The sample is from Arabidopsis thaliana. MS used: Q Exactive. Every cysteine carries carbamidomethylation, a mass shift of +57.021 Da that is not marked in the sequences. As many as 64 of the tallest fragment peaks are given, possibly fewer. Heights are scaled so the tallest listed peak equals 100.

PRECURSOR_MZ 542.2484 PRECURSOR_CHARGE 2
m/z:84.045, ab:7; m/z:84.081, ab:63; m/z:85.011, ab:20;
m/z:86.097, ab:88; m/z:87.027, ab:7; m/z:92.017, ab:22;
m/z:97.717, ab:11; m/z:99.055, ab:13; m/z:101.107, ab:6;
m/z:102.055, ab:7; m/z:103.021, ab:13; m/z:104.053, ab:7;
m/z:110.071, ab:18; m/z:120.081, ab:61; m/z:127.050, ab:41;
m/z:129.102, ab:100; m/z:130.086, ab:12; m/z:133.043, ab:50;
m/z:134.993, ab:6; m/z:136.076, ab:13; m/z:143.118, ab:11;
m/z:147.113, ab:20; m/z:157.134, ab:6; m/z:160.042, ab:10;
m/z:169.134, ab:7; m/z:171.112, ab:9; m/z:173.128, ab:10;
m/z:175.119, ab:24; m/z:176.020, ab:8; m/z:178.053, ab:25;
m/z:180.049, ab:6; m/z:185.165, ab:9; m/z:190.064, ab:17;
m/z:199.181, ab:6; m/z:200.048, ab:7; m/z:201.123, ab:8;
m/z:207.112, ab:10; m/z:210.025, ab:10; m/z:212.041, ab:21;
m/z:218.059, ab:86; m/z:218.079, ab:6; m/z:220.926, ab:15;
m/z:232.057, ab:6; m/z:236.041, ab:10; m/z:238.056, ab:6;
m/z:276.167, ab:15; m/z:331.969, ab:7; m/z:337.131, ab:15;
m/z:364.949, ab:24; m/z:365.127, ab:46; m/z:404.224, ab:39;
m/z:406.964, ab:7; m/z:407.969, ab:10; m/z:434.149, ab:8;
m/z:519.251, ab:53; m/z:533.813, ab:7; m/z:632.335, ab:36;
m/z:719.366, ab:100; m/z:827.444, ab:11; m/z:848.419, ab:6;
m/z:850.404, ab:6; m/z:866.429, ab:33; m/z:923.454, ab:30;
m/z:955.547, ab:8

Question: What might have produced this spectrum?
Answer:
- CGFSIDQTR [99%]

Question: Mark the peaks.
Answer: 84.045: Imm-Q-NH3 | 86.097: Imm-L/I | 120.081: Imm-F | 133.043: a1 | 173.128: internal SI-CO | 175.119: y1 | 190.064: a2 | 200.048: b2-H2O | 201.123: internal SI | 218.059: b2 | 276.167: y2 | 337.131: a3 | 365.127: b3 | 404.224: y3 | 434.149: b4-H2O | 519.251: y4 | 632.335: y5 | 719.366: y6 | 848.419: y7-H2O | 866.429: y7 | 923.454: y8

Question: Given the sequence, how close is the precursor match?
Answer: By calculation the m/z is 542.2480, which means an error of +0.7 ppm.

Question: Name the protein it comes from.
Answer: Transcription termination factor MTERF4, chloroplastic (MTERF4, Q9ZT96), residues 405 to 413.

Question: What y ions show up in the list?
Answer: y1, y2, y3, y4, y5, y6, y7 and y8.